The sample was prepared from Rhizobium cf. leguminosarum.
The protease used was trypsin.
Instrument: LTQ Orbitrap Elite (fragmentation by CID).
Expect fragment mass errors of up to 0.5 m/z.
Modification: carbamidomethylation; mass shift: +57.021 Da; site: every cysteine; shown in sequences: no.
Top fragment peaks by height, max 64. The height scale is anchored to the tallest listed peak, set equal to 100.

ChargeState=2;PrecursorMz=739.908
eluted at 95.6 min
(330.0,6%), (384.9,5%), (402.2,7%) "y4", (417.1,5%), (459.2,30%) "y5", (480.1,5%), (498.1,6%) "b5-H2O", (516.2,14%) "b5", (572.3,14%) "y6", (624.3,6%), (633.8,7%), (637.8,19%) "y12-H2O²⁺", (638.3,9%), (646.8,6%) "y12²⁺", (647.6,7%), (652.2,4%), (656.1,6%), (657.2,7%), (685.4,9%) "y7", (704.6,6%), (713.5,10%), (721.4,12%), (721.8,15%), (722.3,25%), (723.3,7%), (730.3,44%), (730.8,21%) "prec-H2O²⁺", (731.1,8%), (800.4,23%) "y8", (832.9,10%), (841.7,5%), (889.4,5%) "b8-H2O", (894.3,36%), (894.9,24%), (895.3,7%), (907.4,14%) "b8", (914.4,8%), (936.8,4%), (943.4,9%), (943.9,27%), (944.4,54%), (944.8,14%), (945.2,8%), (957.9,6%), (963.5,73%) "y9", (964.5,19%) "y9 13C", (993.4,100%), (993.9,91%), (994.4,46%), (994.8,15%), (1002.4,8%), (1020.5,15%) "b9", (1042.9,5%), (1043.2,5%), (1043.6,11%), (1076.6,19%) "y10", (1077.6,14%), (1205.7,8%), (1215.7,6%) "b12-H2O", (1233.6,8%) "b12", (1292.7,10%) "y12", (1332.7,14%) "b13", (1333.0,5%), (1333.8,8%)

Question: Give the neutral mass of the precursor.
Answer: The expression (m/z − 1.00728) × 2 evaluates to 1477.801 Da.

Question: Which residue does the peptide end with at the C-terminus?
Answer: Lysine, K.

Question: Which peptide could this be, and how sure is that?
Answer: VSSEIYDLLGGVVK (firm, 99%)

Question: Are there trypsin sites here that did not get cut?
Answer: No missed cleavages.